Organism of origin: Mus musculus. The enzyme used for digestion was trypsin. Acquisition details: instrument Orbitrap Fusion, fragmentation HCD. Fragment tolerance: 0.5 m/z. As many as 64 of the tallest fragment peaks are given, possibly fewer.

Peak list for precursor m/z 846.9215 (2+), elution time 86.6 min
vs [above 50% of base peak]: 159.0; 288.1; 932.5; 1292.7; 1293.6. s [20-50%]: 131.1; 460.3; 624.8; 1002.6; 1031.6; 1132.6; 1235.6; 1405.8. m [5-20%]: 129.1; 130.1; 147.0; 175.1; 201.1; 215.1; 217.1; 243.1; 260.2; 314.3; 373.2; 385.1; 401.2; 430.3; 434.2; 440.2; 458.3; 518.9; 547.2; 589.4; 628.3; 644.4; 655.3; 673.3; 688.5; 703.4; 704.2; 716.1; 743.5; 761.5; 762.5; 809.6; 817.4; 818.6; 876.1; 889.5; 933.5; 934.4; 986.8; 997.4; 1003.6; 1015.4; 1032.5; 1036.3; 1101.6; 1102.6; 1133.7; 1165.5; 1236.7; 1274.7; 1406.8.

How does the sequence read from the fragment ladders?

The 2+ precursor at m/z 846.9215 corresponds to a neutral mass of 1691.828 Da.

Stepping through the y ions from the C-terminus, beginning from water plus a proton (19.018):
y1 147.0: +128.0 = K/Q
y3 373.2: +226.2 = maybe E + P, or L/I + L/I; order not shown
y4 460.3: +87.1 = S
y5 589.4: +129.1 = E
y6 688.5: +99.1 = V
y7 817.4: +128.9 = E
y8 932.5: +115.1 = D
y9 1031.6: +99.1 = V
y10 1132.6: +101.0 = T
y11 1235.6: +103.0 = C
y12 1292.7: +57.1 = G
y13 1405.8: +113.1 = L/I
Final y -> MH+: 287.0 = maybe M + R, or T + W; order not shown

b ions in order from the N-terminus, measured from a proton (1.007):
b2 159.0: +158.0 = maybe A + S, or G + T; order not shown
b3 288.1: +129.1 = E
b4 401.2: +113.1 = L/I
b5 458.3: +57.1 = G

These steps get as far as [158.0]ELGCTVDEVES[226.2](K/Q), leaving the gaps open. Mass does not tell L from I, so L stands for either.

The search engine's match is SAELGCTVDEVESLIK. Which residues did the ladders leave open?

The gap of 158.0 is SA, calculated 158.069.
The gap of 226.2 is LI, calculated 226.168.
Peptide mass: 1691.829 Da (calculated).

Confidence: 99%
Marked peaks:
1292.7,y12
288.1,b3
159.0,b2
932.5,y8
1293.6,y12 M+1
1132.6,y10
1235.6,y11
1031.6,y9
131.1,a2
1405.8,y13
460.3,y4
817.4,y7
589.4,y5
1236.7,y11 M+1
933.5,y8 M+1
129.1,y1-H2O
373.2,y3
260.2,y2 or a3
147.0,y1
1032.5,y9 M+1
1406.8,y13 M+1
1133.7,y10 M+1
688.5,y6
401.2,b4
1274.7,y12-H2O
644.4,b7-H2O
430.3,a5
818.6,y7 M+1
440.2,b5-H2O
458.3,b5
703.4,y13^2+
743.5,b8-H2O